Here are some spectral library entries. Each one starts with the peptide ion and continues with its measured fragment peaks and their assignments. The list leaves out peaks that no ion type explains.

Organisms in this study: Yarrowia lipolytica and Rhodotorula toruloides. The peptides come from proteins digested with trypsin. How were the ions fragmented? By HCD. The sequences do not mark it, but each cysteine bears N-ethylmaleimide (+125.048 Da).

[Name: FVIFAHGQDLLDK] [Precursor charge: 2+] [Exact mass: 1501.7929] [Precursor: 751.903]
ProductMz	Height	Ion
110.071	131	immonium H
120.080	377	immonium F
129.102	66	y1-H2O
130.086	54	y1-NH3
147.112	204	y1
219.149	478	a2
247.143	525	b2
262.139	372	y2
360.228	351	b3
375.225	139	y3
463.242	93	y8²⁺
488.311	182	y4
572.297	328	y10²⁺
578.338	82	b5
603.330	166	y5
628.837	999	y11²⁺
678.371	144	y12²⁺
715.385	81	b6
731.381	112	y6
742.897	223	precursor-H2O²⁺
788.418	438	y7
882.452	84	b8-H2O
900.471	96	b8
925.473	735	y8
996.512	556	y9
997.497	95	b9-H2O
1015.500	188	b9
1128.585	234	b10
1143.582	718	y10
1241.670	259	b11
1256.667	425	y11
1356.684	334	b12
END
Estimated confidence: almost certain

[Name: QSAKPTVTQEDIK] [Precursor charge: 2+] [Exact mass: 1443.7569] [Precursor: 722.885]
ProductMz	Height	Ion
129.102	378	y1-H2O
130.086	48	y1-NH3
147.112	89	y1
188.103	19	a2
198.087	77	b2-H2O
199.071	20	b2-NH3
200.139	127	int. AK
216.097	93	b2
230.113	15	int. TQ
242.185	14	y2-H2O
260.197	216	y2
269.124	92	b3-H2O
270.108	15	b3-NH3
287.134	104	b3
287.169	15	int. SAK
298.178	13	int. PTV
375.224	51	y3
397.219	120	b4-H2O
398.206	49	b4-NH3
415.231	29	b4
474.185	23	int. TQED
504.266	29	y4
515.774	33	y9²⁺
527.279	12	int. PTVTQ
579.824	54	y10²⁺
584.286	104	b11-H2O²⁺
593.290	41	b11²⁺
632.324	28	y5
640.829	20	b12-H2O²⁺
649.837	14	b12²⁺
656.328	23	int. PTVTQE
658.855	27	y12²⁺
694.381	11	b7-H2O
695.377	31	b7-NH3
712.404	16	b7
713.881	754	precursor-H2O²⁺
714.374	901	precursor-NH3²⁺
733.373	90	y6
796.420	14	b8-NH3
813.453	14	b8
832.443	35	y7
924.481	12	b9-NH3
933.485	46	y8
1012.528	44	y9-H2O
1030.541	999	y9
1052.537	16	b10-H2O
1053.533	17	b10-H2O 13C
1158.636	74	y10
1167.561	60	b11-H2O
1168.550	132	b11-NH3
1185.575	102	b11
1229.678	62	y11
1280.654	19	b12-H2O
1281.643	27	b12-NH3
1298.656	21	b12
1316.704	14	y12
END
Estimated confidence: almost certain

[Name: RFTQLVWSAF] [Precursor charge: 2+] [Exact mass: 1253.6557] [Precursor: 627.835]
ProductMz	Height	Ion
120.080	281	immonium F
131.081	54	int. SA-CO
159.076	121	int. SA
159.091	352	immonium W
166.085	307	y1
237.122	200	y2
256.106	48	int. WS-H2O
274.118	57	int. WS
323.685	47	b5²⁺
324.155	65	y3
373.220	171	b6²⁺
466.261	103	b7²⁺
510.234	101	y4
516.250	50	b4-NH3
533.283	94	b4
536.291	148	b9-H2O²⁺
646.364	238	b5
717.438	100	a6
745.433	999	b6
903.514	104	a7
931.513	503	b7
1000.537	188	b8-H2O
1018.545	332	b8
1061.584	82	a9
1089.583	300	b9
END
Estimated confidence: almost certain